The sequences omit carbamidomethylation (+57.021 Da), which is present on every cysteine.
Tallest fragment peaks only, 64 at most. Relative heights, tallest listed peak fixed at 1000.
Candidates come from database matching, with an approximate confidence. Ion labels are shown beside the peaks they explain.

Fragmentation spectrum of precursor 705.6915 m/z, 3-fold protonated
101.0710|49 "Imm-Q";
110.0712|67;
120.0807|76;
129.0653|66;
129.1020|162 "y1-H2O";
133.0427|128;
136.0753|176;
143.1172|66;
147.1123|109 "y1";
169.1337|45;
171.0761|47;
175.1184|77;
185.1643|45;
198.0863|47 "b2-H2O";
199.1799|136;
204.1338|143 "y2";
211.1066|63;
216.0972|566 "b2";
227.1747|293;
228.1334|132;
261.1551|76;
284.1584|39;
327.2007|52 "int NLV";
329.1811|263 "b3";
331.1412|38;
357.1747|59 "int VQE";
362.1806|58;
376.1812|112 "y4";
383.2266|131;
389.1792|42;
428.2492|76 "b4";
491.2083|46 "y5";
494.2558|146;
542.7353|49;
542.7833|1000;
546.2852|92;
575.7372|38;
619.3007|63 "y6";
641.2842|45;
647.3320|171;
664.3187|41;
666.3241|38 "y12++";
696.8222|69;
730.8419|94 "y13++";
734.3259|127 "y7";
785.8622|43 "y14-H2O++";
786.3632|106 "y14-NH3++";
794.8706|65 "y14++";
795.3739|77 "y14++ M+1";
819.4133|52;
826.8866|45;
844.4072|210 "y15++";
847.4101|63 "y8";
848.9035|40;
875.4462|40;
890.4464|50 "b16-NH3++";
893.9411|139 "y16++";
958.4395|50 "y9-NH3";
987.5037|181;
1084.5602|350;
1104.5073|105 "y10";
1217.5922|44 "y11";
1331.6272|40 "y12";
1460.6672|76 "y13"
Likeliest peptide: TNLVVQENIEQLDKDGDGK [0.99]
Molecular formula: C88H147N25O35; Mass error: +1.7 ppm; Explained intensity: 42%; Backbone bonds with an ion: 15 of 18; Protein match: Reticulocalbin-3 (LOC116295890, A0A6P8HTJ0); Location: 192-210

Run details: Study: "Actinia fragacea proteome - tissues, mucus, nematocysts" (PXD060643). organism=Actinia fragacea. Sample details: extract: SDT buffer protein extract, trypsin digest. Digest: trypsin. Acquired on Q Exactive HF.